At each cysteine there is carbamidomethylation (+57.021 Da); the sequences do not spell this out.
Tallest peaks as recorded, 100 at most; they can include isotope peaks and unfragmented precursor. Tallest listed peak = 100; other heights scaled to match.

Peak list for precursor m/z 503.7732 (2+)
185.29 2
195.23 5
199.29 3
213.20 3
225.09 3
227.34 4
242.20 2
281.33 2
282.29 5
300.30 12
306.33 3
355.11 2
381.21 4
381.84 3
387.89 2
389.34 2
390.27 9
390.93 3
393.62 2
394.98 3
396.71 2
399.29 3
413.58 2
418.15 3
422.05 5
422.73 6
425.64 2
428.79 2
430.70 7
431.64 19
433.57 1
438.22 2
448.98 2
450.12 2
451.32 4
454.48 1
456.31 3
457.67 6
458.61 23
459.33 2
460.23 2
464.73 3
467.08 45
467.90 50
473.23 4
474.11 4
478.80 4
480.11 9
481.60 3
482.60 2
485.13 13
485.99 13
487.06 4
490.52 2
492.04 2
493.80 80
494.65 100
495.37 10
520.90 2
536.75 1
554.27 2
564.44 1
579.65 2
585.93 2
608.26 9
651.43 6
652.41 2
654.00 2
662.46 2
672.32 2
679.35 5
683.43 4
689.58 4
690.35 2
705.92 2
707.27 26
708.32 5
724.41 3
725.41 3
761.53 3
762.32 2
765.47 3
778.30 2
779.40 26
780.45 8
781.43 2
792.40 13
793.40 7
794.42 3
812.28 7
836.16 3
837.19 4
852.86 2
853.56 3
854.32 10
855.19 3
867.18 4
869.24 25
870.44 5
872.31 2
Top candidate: HGENGLVFK[Label:13C(6)]
Reliability: 99%
Modified residues: a heavy SILAC label on K9 | Elemental formula: C39[13C]6H69N13O13 | Calculated mass: 1005.5339 Da | Error: -2.0 ppm | Explained intensity: 27% | Bonds covered: 5 of 8 | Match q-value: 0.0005 | From protein: Chitobiosyldiphosphodolichol beta-mannosyltransferase (Alg1, Q921Q3) | Location: 403-411
Annotation: y2 (300.30); y3 (399.29); y6 (683.43); y8 (869.24); b6 (608.26); b7 (707.27); b8 (854.32); y3-H2O (381.21); p-H2O²⁺ (494.65); b7 isotope (708.32); b8 isotope (855.19)

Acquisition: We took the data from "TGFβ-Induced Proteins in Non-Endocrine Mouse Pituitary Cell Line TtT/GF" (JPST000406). Derived from Mus musculus. Conditions of this sample: strain: TtT/GF; material: cultured cells; silac mix: vehicle (light) and TGFβ (heavy); fraction: fraction 13. The enzyme used for digestion was trypsin. Analysis was carried out on LTQ Orbitrap. The fragment scans are low resolution (about ±0.5 m/z).